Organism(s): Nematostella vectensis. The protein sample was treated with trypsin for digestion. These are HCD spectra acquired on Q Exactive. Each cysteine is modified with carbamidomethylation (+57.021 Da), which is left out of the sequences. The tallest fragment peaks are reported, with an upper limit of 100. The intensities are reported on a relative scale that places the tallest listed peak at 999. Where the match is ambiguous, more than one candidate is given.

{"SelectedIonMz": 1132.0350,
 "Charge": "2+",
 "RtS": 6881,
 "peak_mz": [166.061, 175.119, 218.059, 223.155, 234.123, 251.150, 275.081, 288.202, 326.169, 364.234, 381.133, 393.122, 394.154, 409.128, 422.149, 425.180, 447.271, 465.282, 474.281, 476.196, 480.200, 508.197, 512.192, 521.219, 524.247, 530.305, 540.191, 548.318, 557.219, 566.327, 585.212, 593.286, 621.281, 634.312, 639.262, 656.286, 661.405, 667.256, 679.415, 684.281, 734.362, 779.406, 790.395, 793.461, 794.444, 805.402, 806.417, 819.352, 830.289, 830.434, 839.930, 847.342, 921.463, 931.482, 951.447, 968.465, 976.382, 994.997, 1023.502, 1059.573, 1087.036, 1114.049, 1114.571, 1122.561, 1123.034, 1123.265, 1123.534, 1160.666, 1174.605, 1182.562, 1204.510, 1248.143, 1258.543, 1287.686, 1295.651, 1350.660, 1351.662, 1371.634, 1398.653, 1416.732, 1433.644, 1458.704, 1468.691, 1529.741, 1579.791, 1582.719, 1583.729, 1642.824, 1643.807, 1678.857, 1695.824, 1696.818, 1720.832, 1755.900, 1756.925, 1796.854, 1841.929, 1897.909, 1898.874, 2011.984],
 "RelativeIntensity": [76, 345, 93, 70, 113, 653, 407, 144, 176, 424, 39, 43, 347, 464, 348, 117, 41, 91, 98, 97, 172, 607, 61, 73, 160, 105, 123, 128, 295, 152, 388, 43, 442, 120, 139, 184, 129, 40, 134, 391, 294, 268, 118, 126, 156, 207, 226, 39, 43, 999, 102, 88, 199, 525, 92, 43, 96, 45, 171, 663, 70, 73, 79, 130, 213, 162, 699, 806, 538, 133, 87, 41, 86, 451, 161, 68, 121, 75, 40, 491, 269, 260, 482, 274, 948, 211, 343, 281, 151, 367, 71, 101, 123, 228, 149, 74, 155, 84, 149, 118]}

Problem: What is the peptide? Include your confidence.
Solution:
- CGGFYVYELDKTPVCWLR, probability 0.99

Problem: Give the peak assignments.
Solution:
ion	m/z
y1	175.119
y2	288.202
y3	474.281
y4	634.312
y6	830.434
y7	931.482
y8	1059.573
y9	1174.605
y10	1287.686
y11	1416.732
y12	1579.791
y12^2	790.395
y13	1678.857
y13^2	839.930
y14	1841.929
y14^2	921.463
y15^2	994.997
y16^2	1023.502
b2	218.059
b3	275.081
b4	422.149
b5	585.212
b6	684.281
b7	847.342
b8	976.382
b10	1204.510
b12	1433.644
a4	394.154
a5	557.219
a6	656.286
a7	819.352
p-H2O^2	1123.034
p-NH3^2	1123.534
internal GGFY	425.180

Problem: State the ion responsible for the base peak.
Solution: For m/z 830.434, the assignment is y6: the last 6 residues (PVCWLR), charge 1+.

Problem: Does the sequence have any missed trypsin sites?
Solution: 1 (after K11).

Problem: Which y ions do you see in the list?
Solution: y1, y2, y3, y4, y6, y7, y8, y9, y10, y11, y12, y13, y14, y15 and y16.